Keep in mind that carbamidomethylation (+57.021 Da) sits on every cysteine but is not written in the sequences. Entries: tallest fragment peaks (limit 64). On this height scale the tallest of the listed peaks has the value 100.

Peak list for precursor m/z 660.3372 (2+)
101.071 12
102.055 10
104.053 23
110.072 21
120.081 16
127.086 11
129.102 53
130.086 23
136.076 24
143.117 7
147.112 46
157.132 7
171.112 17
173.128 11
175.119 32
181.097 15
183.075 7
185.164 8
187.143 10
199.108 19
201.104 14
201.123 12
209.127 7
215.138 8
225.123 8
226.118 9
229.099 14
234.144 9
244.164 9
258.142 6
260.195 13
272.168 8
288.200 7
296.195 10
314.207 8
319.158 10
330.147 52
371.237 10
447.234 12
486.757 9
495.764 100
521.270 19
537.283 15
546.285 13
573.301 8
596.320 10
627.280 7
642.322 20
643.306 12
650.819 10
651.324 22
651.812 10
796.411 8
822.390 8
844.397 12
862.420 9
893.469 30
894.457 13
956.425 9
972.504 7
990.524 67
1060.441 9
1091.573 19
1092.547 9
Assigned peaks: 495.764 = y9 2+, 990.524 = y9, 129.102 = y1-H2O, 330.147 = b3, 147.112 = y1, 893.469 = y8, 136.076 = imm Y, 104.053 = imm M, 130.086 = y1-NH3, 651.324 = parent-H2O 2+, 199.108 = int(PT), 1091.573 = y10, 171.112 = int(PT-CO), 537.283 = y10-H2O 2+, 181.097 = int(PT-H2O), 201.104 = a2, 229.099 = b2, 546.285 = y10 2+, 643.306 = int(PTPPSY), 447.234 = y8 2+, 651.812 = parent-NH3 2+, 319.158 = y3, 486.757 = y9-H2O 2+, 573.301 = int(PPSYK), 796.411 = y7, 972.504 = y9-H2O
Match: MPTPPSYKVGDK (confidence 99%)
Modifications: none; Monoisotopic mass: 1318.6591 Da; Error: +0.5 ppm; Intensity explained: 61%; Bond coverage: 6 of 11; Taxon: Mus musculus; Order not fixed by the main ion series: M1-P2, S6-V9, G10-D11

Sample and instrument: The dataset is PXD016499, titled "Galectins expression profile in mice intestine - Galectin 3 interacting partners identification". Organism(s): Mus musculus. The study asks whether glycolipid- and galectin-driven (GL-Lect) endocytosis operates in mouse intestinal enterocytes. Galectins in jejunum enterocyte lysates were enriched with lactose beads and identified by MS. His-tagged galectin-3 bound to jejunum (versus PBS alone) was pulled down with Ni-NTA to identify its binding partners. Sample conditions: strain: C57BL/6; material: jejunum enterocytes. Proteins were digested with trypsin. Ion dissociation was performed by HCD.